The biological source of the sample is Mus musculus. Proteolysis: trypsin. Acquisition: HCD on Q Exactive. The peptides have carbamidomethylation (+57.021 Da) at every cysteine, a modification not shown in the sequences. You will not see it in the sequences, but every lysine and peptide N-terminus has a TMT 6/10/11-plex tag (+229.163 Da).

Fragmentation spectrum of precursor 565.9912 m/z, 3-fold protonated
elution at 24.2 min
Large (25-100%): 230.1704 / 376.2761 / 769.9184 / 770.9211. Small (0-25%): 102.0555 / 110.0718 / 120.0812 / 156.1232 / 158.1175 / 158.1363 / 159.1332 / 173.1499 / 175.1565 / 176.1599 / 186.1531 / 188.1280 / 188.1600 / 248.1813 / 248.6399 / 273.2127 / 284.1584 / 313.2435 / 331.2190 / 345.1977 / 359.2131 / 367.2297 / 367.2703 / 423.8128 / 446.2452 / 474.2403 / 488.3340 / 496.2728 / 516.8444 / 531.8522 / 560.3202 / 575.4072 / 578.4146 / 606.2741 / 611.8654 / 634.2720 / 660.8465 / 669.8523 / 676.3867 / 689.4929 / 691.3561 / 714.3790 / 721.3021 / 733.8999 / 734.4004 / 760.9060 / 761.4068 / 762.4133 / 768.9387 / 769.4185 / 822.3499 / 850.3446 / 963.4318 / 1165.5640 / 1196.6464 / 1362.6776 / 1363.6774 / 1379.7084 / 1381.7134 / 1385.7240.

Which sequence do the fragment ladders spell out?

Precursor: m/z 565.9912; charge: 3+; neutral mass: 1694.952 Da.

In the b series, reading runs from the N-terminus and begins at a proton (1.007):
b1 345.1977: +344.1904 = D with the terminal +229.16
b2 474.2403: +129.0426 = E
b3 634.2720: +160.0317 = C(+57.02)
b4 721.3021: +87.0301 = S
b5 850.3446: +129.0425 = E
b6 963.4318: +113.0872 = L/I
From the last b ion up to MH+ less water: 714.52 = tentatively K(+229.16) + K(+229.16)

That gives DECSEL<gap 714.52>; these steps do not settle the rest. Read L as L or I.

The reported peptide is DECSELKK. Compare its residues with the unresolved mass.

714.52: K[TMT6plex]K[TMT6plex], 714.516 by calculation
Peptide mass: 1694.948 Da (calculated).

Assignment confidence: very strong
Fragment annotation: {"y1": 376.2761, "y2(2+)": 367.2703, "y3(2+)": 423.8128, "y4(2+)": 488.3340, "y5(2+)": 531.8522, "y6(2+)": 611.8654, "y7(2+)": 676.3867, "b1": 345.1977, "b2": 474.2403, "b3": 634.2720, "b4": 721.3021, "b5": 850.3446, "b6": 963.4318, "b7(2+)": 660.8465, "a2": 446.2452, "a3": 606.2741, "a5": 822.3499, "precursor-NH3(3+)": 560.3202, "imm(E)": 102.0555, "tag ion": 230.1704}